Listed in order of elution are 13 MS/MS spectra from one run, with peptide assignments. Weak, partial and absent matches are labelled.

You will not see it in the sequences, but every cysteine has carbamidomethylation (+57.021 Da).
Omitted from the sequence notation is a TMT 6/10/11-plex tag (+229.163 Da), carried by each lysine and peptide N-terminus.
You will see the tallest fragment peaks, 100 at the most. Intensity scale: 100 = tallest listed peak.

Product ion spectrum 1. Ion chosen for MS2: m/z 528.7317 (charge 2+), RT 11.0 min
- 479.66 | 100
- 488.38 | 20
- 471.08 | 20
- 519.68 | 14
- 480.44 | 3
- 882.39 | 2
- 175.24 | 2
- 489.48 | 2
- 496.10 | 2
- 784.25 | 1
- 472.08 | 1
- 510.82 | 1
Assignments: 175.24: y1+ +R | 488.38: y4+ +PTD | 882.39: b6+ | 471.08: b3-H3PO4+ or y4-NH3+ | 479.66: prec-H3PO4++ | 519.68: prec-H2O++ | 489.48: y4+ 13C
Proposed sequence: DGS[Phospho]PTDR [probable, 90%]
Elemental formula: C36[13C]4H67N11[15N]O19P
Organism: Mus musculus

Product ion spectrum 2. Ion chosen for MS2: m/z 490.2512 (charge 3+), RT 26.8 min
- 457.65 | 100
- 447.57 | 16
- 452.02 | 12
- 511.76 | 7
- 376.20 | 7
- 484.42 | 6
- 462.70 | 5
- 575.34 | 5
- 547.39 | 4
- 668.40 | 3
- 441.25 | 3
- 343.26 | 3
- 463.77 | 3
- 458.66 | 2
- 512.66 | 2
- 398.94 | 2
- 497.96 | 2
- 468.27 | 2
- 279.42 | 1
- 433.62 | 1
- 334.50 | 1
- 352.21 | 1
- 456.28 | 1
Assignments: 376.20: y1+ +K | 575.34: y3+ +QA | 511.76: b6++ | 547.39: b7++ +A | 452.02: y6-H3PO4++ | 668.40: b4-H3PO4+ | 462.70: b6-H3PO4++ | 447.57: b5++ or y2+ | 457.65: prec-H3PO4+++ | 484.42: prec-H2O+++
Proposed sequence: THS[Phospho]MQQAK [probable, 85%] / T[Phospho]HSMQQAK [outside chance, 10%]
These differ only in where the modification sits.
Elemental formula: C53[13C]8H104N15[15N]2O20PS
Organism: Mus musculus

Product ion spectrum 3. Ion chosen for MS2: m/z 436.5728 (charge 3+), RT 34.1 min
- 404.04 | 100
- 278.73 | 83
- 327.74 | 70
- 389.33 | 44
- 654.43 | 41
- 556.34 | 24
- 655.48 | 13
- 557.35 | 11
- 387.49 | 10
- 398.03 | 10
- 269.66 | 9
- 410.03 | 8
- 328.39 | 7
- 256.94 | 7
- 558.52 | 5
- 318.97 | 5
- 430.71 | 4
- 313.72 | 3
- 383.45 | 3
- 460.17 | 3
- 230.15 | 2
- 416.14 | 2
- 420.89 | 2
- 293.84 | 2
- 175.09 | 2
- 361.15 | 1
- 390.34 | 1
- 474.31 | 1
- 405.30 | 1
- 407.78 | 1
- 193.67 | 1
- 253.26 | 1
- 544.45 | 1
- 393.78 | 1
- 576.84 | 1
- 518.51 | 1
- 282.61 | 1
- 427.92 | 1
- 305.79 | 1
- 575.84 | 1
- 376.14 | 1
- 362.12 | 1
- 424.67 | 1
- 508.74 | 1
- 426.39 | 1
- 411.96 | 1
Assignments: 460.17: y4+ | 654.43: y6+ +PP | 556.34: b3-H3PO4+ | 278.73: b3-H3PO4++ | 327.74: y6++ or b3++ | 404.04: prec-H3PO4+++ | 430.71: prec-H2O+++ | 655.48: y6+ 13C
Proposed sequence: RTS[Phospho]PPVSVR [probable, 95%]
Elemental formula: C50[13C]4H96N16[15N]O18P
Organism: Mus musculus

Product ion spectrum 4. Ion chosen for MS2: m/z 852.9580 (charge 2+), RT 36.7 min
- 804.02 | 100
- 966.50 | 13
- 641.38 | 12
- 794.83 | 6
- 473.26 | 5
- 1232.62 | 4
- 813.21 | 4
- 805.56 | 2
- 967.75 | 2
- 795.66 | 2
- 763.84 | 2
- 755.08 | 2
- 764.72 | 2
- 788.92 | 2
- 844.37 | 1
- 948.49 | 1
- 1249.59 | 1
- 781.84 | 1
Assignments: 473.26: y2+ +PK | 641.38: y4+ +PA | 805.56: y5-NH3+ | 966.50: b7-H3PO4+ | 804.02: prec-H3PO4++
Proposed sequence: PEPSRST[Phospho]PAPK [favoured, 70%] / PEPSRS[Phospho]TPAPK [outside chance, 15%] / PEPS[Phospho]RSTPAPK [outside chance, 5%]
These differ only in where the modification sits.
Organism: Mus musculus

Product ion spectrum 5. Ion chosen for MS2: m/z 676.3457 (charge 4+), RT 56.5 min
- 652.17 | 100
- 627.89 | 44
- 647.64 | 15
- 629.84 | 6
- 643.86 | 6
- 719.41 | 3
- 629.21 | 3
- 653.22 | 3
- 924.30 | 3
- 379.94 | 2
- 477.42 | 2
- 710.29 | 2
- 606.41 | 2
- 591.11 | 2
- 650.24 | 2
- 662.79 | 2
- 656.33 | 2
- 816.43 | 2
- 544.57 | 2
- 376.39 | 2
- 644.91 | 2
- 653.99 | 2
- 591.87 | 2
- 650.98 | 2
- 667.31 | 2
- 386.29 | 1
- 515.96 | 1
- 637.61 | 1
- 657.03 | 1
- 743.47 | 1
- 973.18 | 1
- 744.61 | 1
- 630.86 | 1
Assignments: 477.42: y2+ +TK | 606.41: y3+ +E | 719.41: y4+ +L | 379.94: b4++ | 924.30: y13-H3PO4++ | 591.11: b12-H3PO4+++ | 710.29: b15-H3PO4+++ | 652.17: prec-H3PO4++++
Proposed sequence: RQEDSGQNEKAS[Phospho]DLETK [probable, 90%] / RQEDS[Phospho]GQNEKASDLETK [outside chance, 5%]
These differ only in where the modification sits.
Elemental formula: C100[13C]12H188N28[15N]3O43P
Organism: Mus musculus

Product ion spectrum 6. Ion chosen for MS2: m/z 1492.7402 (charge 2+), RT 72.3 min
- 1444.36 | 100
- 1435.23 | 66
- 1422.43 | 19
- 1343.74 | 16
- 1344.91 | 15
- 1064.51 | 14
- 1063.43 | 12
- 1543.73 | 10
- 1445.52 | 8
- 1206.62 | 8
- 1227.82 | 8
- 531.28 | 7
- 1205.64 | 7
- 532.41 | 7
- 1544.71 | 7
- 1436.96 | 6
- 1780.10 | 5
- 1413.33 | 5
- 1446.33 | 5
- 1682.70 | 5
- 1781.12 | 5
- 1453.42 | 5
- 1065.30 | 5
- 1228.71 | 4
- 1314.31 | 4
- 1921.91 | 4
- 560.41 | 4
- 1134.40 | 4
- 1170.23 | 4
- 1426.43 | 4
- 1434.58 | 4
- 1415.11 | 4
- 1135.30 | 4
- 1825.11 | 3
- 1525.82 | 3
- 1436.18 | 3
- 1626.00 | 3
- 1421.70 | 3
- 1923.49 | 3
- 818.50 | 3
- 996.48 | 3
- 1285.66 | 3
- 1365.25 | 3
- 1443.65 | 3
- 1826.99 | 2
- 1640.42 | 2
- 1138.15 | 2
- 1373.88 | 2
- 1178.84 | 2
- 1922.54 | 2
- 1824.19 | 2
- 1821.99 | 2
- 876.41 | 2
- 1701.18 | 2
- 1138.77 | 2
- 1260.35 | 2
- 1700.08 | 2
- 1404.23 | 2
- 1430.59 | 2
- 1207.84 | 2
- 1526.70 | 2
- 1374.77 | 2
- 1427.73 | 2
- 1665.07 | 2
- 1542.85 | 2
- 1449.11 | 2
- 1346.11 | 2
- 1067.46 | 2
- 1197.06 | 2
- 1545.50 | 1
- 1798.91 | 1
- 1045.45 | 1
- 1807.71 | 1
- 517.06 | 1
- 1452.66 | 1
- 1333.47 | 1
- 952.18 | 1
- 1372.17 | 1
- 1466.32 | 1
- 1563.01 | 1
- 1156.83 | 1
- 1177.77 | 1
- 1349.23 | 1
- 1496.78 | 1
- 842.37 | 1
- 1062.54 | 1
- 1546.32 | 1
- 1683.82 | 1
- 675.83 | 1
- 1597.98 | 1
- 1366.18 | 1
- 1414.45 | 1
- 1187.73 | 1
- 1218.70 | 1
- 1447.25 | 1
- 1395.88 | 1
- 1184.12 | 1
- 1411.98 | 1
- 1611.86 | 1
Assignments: 818.50: y5+ | 1343.74: y8+ +PKA | 1780.10: y12+ | 1921.91: y14+ +AA | 1227.82: y20++ | 531.28: b3+ +EGD | 1063.43: b9+ | 1134.40: b10+ +A | 1205.64: b11+ +A | 1824.19: y14-H3PO4+ | 1178.84: y20-H3PO4++ | 1543.73: b15-H3PO4+ | 1344.91: y8+ 13C | 1544.71: b15-H3PO4+ 13C | 1781.12: y12+ 13C
Proposed sequence: EGDGSATTDAAPATS[Phospho]PKAEEPSK [favoured, 75%] / EGDGSATTDAAPAT[Phospho]SPKAEEPSK [outside chance, 15%]
These differ only in where the modification sits.
Organism: Mus musculus

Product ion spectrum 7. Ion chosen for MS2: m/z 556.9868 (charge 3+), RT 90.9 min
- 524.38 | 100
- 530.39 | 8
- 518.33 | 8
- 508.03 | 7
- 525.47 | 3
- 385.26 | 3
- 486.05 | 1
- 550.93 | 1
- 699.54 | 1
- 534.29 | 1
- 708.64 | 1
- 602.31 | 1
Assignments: 602.31: y5+ | 385.26: b3-H3PO4++ | 524.38: prec-H3PO4+++
Proposed sequence: KLS[Phospho]SIGIQER [uncertain, 50%] / KLSS[Phospho]IGIQER [outside chance, 10%]
These differ only in where the modification sits.

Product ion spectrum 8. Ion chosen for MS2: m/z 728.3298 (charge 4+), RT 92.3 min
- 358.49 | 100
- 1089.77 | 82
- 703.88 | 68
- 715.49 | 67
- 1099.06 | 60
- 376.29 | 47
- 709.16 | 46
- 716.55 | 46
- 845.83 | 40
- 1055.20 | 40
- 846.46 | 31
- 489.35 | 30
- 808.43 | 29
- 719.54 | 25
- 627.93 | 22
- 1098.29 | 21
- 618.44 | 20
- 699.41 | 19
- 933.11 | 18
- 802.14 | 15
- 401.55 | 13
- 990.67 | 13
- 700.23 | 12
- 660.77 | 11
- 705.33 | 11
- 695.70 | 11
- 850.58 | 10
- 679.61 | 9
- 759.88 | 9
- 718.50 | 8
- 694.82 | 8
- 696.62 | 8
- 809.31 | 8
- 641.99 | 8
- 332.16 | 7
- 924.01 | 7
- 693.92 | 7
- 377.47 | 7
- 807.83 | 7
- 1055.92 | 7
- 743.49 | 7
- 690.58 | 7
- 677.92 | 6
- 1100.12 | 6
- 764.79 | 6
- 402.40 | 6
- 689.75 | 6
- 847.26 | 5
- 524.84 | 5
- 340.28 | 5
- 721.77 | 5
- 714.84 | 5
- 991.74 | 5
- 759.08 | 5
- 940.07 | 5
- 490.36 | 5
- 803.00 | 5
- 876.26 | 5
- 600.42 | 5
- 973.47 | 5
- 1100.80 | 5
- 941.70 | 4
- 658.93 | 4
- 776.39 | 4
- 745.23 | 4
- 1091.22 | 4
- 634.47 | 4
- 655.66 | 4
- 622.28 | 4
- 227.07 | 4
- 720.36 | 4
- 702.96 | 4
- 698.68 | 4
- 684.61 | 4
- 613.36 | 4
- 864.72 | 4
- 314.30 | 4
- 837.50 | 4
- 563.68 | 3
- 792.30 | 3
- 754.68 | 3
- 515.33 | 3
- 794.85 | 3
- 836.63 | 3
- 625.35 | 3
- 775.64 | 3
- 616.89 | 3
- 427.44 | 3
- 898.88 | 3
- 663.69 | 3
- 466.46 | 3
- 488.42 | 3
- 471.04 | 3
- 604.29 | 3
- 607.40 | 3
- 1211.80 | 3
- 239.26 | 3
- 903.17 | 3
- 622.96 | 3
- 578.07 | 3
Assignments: 376.29: y1+ +K | 489.35: y2+ +L | 618.44: y3+ +E | 715.49: y4+ +P | 358.49: y4++ | 933.11: b12++ | 990.67: b13++ +D | 660.77: b13+++ | 1055.20: b14++ +E | 845.83: b18+++ | 600.42: y3-H2O+ | 759.88: b10-H2O++ | 850.58: b11-H2O++ | 1098.29: b15++ or b16-H3PO4++ | 703.88: prec-H3PO4++++ | 377.47: y1+ 13C | 490.36: y2+ 13C
Proposed sequence: RHSWHDEDDET[Phospho]FDESPELK [uncertain, 60%] / RHS[Phospho]WHDEDDETFDESPELK [outside chance, 35%]
These differ only in where the modification sits.
Organism: Mus musculus

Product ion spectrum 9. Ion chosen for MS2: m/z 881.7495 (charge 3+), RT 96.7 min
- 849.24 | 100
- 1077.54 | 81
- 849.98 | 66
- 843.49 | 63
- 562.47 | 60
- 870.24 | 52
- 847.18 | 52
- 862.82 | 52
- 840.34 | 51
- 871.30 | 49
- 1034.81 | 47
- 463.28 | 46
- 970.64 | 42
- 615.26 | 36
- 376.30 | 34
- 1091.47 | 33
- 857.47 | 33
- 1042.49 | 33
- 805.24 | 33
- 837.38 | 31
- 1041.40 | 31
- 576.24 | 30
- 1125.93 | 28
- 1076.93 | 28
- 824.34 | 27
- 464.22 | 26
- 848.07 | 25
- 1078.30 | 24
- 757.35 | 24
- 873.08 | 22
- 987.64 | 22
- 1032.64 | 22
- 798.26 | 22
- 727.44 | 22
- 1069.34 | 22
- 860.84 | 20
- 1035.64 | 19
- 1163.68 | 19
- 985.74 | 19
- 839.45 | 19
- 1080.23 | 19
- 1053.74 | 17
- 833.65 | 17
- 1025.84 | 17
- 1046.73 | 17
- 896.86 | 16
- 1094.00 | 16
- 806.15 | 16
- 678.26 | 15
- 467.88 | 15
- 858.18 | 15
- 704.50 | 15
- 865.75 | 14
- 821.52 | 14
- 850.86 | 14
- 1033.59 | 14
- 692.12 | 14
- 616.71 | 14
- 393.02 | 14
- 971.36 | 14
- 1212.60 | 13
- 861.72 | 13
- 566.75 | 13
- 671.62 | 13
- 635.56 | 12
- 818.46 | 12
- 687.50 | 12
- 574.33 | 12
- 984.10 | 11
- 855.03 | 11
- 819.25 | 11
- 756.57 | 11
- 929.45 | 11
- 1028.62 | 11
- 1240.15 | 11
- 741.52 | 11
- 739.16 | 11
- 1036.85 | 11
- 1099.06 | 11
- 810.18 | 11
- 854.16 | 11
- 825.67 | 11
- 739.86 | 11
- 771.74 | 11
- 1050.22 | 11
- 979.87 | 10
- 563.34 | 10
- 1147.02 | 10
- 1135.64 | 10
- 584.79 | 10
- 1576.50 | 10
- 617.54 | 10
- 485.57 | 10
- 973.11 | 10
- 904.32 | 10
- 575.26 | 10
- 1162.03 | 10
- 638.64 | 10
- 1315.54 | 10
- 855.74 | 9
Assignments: 376.30: y1+ +K | 463.28: y2+ +S | 576.24: y3+ +L | 704.50: y4+ +Q | 818.46: y5+ +N | 1163.68: y8+ +ESE | 862.82: y13++ | 1032.64: b7+ | 574.33: b8++ +D | 805.24: b12++ | 970.64: b15++ +SEN | 1091.47: b17++ +QL | 1046.73: y17-H3PO4++ | 821.52: b6-H3PO4+ | 467.88: b7-H3PO4++ | 692.12: b11-H3PO4++ | 756.57: b12-H3PO4++ | 1034.81: b16++ or y7+ | 849.24: prec-H3PO4+++ | 1033.59: b7+ 13C
Proposed sequence: SHNAS[Phospho]IIDM[Oxidation]GEESENQLSK [probable, 85%] / S[Phospho]HNASIIDM[Oxidation]GEESENQLSK [outside chance, 10%]
These differ only in where the modification sits.
Elemental formula: C100[13C]8H178N27[15N]2O43PS
Organism: Mus musculus

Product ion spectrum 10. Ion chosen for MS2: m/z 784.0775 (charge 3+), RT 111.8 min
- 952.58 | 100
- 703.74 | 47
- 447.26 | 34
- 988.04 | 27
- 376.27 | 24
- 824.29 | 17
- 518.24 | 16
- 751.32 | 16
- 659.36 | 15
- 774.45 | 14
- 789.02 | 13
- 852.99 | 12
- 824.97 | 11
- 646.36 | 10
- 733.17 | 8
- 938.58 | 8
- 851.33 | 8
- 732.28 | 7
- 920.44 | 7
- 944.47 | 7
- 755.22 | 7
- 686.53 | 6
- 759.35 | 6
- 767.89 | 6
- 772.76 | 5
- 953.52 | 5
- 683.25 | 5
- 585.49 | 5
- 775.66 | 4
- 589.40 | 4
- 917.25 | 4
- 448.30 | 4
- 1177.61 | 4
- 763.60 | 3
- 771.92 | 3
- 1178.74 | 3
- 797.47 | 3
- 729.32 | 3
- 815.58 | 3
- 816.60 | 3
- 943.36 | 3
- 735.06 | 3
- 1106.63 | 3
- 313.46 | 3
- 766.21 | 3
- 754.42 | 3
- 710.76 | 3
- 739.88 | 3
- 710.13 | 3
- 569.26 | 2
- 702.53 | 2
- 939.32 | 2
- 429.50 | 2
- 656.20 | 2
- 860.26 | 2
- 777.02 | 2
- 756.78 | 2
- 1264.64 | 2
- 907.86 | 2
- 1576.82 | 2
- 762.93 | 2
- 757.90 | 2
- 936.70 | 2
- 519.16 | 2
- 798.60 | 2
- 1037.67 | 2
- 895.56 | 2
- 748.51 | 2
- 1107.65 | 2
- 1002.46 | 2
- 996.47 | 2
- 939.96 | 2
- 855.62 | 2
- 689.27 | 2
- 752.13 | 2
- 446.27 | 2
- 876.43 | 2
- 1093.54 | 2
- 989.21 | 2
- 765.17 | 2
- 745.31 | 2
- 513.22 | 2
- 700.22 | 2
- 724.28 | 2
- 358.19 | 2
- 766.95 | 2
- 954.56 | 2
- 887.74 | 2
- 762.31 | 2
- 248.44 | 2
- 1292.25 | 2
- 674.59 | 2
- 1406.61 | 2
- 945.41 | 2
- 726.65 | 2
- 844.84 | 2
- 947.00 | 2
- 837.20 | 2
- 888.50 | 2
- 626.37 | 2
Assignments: 376.27: y1+ +K | 447.26: y2+ +A | 518.24: y3+ +A | 646.36: y4+ +Q | 774.45: y6+ +AG | 1177.61: b10+ | 589.40: b10++ | 1264.64: b11+ +S | 1406.61: b13+ +AA | 703.74: b13++ | 732.28: b14++ +G | 1576.82: b15+ +L | 789.02: b15++ | 824.29: b16++ +A | 852.99: b17++ +G | 952.58: b19++ +QA | 777.02: y16-H3PO4++ | 754.42: b6-NH3+ | 920.44: b7-H2O+ | 659.36: b12-H2O++ | 739.88: b15-H3PO4++ | 988.04: b20++ or y20-H2O++ | 751.32: prec-H3PO4+++ | 448.30: y2+ 13C | 519.16: y3+ 13C | 1178.74: b10+ 13C
Proposed sequence: QSSAPAS[Phospho]PAASAAGLAGQAAK [favoured, 65%] / QSS[Phospho]APASPAASAAGLAGQAAK [outside chance, 20%] / QS[Phospho]SAPASPAASAAGLAGQAAK [outside chance, 10%]
These differ only in where the modification sits.
Organism: Mus musculus

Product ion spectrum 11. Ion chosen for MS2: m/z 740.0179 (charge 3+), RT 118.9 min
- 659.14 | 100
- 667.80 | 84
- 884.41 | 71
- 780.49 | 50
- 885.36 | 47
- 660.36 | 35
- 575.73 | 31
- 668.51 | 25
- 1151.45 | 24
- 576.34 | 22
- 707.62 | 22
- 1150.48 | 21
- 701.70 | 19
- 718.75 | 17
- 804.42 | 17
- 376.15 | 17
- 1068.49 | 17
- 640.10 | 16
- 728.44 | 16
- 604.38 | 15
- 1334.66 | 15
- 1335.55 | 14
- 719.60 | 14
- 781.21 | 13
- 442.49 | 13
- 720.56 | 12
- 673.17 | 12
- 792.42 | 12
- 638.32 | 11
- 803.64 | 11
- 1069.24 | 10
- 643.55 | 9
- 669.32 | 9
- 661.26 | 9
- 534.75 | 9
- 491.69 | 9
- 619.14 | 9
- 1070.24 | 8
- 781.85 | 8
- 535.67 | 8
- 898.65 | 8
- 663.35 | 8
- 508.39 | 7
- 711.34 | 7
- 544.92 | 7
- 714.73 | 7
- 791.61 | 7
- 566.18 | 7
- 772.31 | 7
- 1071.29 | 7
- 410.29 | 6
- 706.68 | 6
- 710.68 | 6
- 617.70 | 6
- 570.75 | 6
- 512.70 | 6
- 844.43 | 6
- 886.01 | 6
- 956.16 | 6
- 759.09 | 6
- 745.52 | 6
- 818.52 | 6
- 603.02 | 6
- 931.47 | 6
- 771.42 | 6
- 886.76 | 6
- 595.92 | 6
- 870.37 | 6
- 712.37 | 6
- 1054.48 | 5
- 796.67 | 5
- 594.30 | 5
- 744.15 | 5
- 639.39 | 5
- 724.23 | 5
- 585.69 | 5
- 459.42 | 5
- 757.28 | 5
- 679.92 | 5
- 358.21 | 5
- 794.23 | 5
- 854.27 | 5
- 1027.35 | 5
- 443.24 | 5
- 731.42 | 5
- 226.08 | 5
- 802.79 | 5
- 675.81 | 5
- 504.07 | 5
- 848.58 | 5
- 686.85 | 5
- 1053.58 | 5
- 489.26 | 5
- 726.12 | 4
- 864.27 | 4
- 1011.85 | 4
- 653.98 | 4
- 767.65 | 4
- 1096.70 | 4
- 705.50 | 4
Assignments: 1150.48: y10+ | 575.73: y10++ | 1334.66: y12+ +PS | 667.80: y12++ | 780.49: y14++ +PQ | 358.21: b1+ +Q | 659.14: b4+ +PGF | 884.41: b6+ +PQ | 1068.49: b8+ +PS | 534.75: b8++ | 638.32: y6-H2O+ | 731.42: y14-H3PO4++ | 728.44: a5+ | 619.14: y11++ or y12-H3PO4++ | 781.85: b12++ or b13-H3PO4++ | 707.62: prec-H3PO4+++ | 639.39: y6-H2O+ 13C | 885.36: b6+ 13C | 1335.55: y12+ 13C
Proposed sequence: QPGFPQPSPS[Phospho]DDPSLSPR [probable, 85%] / QPGFPQPSPSDDPSLS[Phospho]PR [outside chance, 5%]
These differ only in where the modification sits.
Elemental formula: C91[13C]4H146N24[15N]O34P
Organism: Mus musculus

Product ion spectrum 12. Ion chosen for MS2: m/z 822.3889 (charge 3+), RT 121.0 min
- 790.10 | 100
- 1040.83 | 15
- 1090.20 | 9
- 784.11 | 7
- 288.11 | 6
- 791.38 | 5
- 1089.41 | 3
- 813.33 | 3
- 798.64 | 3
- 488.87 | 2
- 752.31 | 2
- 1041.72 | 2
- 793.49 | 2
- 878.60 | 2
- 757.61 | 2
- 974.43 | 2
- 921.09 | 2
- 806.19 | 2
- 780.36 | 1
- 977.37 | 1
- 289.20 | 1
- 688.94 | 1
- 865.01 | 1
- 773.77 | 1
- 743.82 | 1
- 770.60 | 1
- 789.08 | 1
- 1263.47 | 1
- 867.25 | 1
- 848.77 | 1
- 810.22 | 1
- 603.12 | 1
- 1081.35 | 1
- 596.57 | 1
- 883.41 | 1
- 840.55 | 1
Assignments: 288.11: y2+ +LR | 752.31: b10++ | 1089.41: b16++ | 791.38: b5-NH3+ | 488.87: b7-H3PO4++ | 1040.83: b16-H3PO4++ | 790.10: prec-H3PO4+++
Proposed sequence: LLSQHS[Phospho]VEYHDDELSDLR [favoured, 80%] / LLS[Phospho]QHSVEYHDDELSDLR [outside chance, 10%]
These differ only in where the modification sits.
Organism: Mus musculus

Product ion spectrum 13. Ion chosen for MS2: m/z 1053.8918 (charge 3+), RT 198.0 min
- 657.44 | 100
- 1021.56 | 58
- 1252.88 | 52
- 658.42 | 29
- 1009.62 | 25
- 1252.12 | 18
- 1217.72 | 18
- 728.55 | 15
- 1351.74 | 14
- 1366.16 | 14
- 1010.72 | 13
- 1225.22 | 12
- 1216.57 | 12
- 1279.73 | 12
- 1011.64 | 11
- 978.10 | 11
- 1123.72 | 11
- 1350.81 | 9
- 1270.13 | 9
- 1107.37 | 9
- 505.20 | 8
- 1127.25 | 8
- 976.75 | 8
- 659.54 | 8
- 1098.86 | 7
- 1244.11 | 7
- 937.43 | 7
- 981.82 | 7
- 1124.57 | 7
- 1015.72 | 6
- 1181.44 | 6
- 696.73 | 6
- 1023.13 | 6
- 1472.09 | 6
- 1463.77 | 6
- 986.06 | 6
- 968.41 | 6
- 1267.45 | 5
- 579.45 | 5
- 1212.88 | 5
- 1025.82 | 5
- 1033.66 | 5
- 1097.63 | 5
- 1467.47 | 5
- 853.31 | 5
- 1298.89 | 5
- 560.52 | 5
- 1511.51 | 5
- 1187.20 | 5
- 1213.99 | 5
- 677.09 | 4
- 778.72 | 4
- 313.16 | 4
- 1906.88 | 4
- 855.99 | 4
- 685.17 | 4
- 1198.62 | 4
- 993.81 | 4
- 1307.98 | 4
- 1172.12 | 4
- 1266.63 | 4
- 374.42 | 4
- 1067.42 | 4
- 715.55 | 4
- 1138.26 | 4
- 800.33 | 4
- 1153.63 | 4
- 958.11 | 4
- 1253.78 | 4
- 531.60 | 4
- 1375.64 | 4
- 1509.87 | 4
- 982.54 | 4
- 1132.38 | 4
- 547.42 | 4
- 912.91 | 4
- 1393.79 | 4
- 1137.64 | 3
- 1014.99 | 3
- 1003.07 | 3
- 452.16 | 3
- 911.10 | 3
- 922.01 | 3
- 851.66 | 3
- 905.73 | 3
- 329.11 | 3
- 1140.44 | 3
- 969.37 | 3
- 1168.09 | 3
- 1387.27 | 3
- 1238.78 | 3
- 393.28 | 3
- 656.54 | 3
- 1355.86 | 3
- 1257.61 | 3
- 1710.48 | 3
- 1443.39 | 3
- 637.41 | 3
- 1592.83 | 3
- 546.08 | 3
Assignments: 560.52: y3+ +PSK | 657.44: y4+ +P | 728.55: y5+ +A | 1009.62: y8+ +PLA | 1137.64: y9+ +Q | 905.73: y15++ | 1123.72: b8+ | 1350.81: b10+ +NI | 1463.77: b11+ +I | 1592.83: b12+ +E | 1216.57: b20++ | 1025.82: b8-H3PO4+ | 1132.38: b19-H3PO4++ | 1252.12: b21++ or b22-H3PO4++ | 1021.56: prec-H3PO4+++ | 658.42: y4+ 13C | 1124.57: b8+ 13C
Proposed sequence: VAS[Phospho]SVEQLNIIEDEVSQPLAAPPSK [uncertain, 50%] / VASS[Phospho]VEQLNIIEDEVSQPLAAPPSK [uncertain, 45%]
These differ only in where the modification sits.
Organism: Mus musculus

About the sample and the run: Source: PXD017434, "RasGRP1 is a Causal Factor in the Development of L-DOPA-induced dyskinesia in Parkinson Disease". organism=Mus musculus. Experimental condition: material: striatum; treatment: L-DOPA; extract: phosphopeptide enrichment (Fe-NTA). The digest was prepared with trypsin. Tandem mass spectra were obtained on Orbitrap Fusion by means of CID fragmentation. The fragment scans are low resolution (about ±0.5 m/z).